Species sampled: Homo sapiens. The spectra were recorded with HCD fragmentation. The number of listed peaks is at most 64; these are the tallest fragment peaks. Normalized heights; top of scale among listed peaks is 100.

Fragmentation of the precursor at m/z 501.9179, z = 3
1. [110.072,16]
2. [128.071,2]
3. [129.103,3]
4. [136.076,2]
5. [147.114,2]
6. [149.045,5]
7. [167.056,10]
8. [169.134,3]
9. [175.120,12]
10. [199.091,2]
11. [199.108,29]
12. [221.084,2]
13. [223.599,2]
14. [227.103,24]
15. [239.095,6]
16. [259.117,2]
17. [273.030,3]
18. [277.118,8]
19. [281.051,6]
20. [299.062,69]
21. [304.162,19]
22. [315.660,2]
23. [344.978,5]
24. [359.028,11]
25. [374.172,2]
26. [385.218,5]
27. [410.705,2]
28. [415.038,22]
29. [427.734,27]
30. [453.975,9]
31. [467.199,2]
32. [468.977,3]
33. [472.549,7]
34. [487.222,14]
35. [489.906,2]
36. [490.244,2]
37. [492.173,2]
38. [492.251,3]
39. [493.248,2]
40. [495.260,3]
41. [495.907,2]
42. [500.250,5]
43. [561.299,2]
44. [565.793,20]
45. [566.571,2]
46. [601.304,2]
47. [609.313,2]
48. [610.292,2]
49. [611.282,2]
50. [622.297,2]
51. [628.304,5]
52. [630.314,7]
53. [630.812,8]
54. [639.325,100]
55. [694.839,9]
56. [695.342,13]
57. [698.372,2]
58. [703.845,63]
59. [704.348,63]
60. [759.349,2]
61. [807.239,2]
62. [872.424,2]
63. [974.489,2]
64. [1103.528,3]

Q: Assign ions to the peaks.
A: 110.072 -> immonium H | 175.120 -> y1 | 199.108 -> a2 | 227.103 -> b2 | 277.118 -> internal EF | 304.162 -> y2 | 374.172 -> b3 | 427.734 -> y6^2 | 492.251 -> y7^2 | 561.299 -> y4 | 565.793 -> y8^2 | 630.314 -> y9-H2O^2 | 630.812 -> y9-NH3^2 | 639.325 -> y9^2 | 694.839 -> y10-H2O^2 | 695.342 -> y10-H2O^2 iso1 | 703.845 -> y10^2 | 704.348 -> y10^2 iso1

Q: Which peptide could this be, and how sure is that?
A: PEFFEHRKEER - very high

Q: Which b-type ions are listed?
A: b2 and b3.

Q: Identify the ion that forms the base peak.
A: The peak at m/z 639.325 is y9^2: the last 9 residues (FFEHRKEER), charge 2+.